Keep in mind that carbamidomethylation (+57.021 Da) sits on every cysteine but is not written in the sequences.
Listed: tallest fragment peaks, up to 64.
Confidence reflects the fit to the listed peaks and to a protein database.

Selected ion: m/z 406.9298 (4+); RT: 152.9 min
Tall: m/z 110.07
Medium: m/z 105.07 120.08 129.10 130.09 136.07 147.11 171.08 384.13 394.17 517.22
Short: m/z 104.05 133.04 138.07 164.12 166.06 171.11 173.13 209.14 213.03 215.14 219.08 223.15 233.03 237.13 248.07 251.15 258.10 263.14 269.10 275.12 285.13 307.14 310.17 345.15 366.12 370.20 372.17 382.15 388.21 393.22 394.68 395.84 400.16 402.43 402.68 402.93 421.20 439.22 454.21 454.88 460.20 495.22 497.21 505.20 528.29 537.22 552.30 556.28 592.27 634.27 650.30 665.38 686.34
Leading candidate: DMHIHHFDPTSCK
Est. probability: 99%
Formula: C69H101N21O21S2
Calculated mass: 1623.6922 Da
Precursor error: -1.3 ppm
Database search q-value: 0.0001
Neutral mass: 1623.690 Da
Stretches of unproven order: D1-H3, H6-D8
Peaks accounted for:
- 110.07: imm H
- 517.22: b8²⁺
- 394.17: y3
- 120.08: imm F
- 147.11: y1
- 129.10: y1-H2O
- 384.13: b3
- 130.09: y1-NH3
- 402.68: precursor-H2O⁴⁺ M+1
- 307.14: y2
- 219.08: a2
- 402.93: precursor-H2O⁴⁺ M+2
- 248.07: internal SC
- 402.43: precursor-H2O⁴⁺
- 495.22: y4
- 133.04: imm C(cam)
- 400.16: internal HFD
- 634.27: b5
- 537.22: internal HHFD
- 366.12: b3-H2O
- 251.15: internal HI
- 345.15: b8³⁺
- 497.21: b4
- 275.12: internal HH
- 388.21: internal HIH
- 592.27: y5
- 269.10: internal MH
- 285.13: internal HF
- 223.15: internal HI-CO
- 104.05: imm M
Apparently also in the isolation window: HVVGYILEYK, charge 3, m/z 407.56; its peaks: b2 237.13, y2 310.17, b4 393.22, y3 439.22, y4 552.30, b5 556.28, y5 665.38

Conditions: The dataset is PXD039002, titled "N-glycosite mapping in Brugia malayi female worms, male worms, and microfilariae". The biological source of the sample is Brugia malayi. Recorded for this sample: material: whole worms; time: adult male; treatment: PNGase F deglycosylation in 18O water; extract: total tryptic peptides (no enrichment). Digestion enzyme: trypsin. Tandem mass spectra were obtained on Q Exactive.